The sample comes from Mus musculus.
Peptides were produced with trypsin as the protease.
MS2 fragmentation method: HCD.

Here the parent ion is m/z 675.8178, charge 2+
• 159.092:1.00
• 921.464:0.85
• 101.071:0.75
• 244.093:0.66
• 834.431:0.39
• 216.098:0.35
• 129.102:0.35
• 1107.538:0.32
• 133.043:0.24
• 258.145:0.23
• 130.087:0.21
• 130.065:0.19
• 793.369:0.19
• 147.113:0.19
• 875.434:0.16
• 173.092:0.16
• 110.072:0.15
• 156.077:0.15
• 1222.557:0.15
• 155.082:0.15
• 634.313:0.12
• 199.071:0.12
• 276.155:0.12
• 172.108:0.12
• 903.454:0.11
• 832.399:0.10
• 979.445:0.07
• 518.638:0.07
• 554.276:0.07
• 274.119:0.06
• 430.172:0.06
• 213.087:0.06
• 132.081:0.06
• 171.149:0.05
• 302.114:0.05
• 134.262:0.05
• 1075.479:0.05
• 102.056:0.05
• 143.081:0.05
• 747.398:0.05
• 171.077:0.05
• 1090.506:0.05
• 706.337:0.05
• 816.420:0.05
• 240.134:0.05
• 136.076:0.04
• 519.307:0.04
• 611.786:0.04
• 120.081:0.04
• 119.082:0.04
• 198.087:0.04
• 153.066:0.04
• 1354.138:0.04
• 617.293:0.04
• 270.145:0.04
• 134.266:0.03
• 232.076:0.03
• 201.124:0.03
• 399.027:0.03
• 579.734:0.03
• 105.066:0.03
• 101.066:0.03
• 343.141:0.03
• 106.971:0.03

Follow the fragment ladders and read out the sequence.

Charge 2+ and m/z 675.8178 put the neutral mass of the precursor at 1349.621 Da.

y series, read from the C-terminus, starting from water plus a proton (19.018):
y1 147.113: +128.095 = K
y2 276.155: +129.042 = E
y(n) 634.313: +358.158 = unidentified residues
y(n) 747.398: +113.085 = L/I
y(n) 834.431: +87.033 = S
y(n) 921.464: +87.033 = S
y(n) 1107.538: +186.074 = W
y(n) 1222.557: +115.019 = D
Subtract the last y ion from the whole peptide (MH+): 128.07 = A with the terminal +57.02

The b series goes from the N-terminus, and its starting value is a proton (1.007):
b2 244.093: +243.086 = a gap that may be D + Q, or E + N, or G + W (this step gives no order)
b3 430.172: +186.079 = W
b(n) 1075.479: +645.307 = unidentified residues
From the end of the b ladder to the whole peptide (MH+, less water): 257.14 = a gap that may be E + K, or R + T (this step gives no order)

So far the sequence reads [Carbamidomethyl]-ADWSSL(358.158 Da)EK, with masses in place of the unread parts. L is written for L/I.

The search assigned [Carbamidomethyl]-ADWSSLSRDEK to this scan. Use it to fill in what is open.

358.158 Da is SRD, whose residues add up to 358.160.
Calculated mass 1349.621 Da; observed 1349.621 Da.

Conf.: 85%
Peak identities:
147.113,y1
276.155,y2
634.313,y5
747.398,y6
834.431,y7
921.464,y8
1107.538,y9
554.276,y9^2
1222.557,y10
611.786,y10^2
244.093,b2
430.172,b3
1075.479,b9
129.102,y1-H2O
130.087,y1-NH3
258.145,y2-H2O
617.293,y5-NH3
816.420,y7-H2O
903.454,y8-H2O
1090.506,y9-NH3
101.071,a1
216.098,a2
201.124,internal SL
274.119,internal WS
302.114,internal DW
102.056,imm(E)
159.092,imm(W)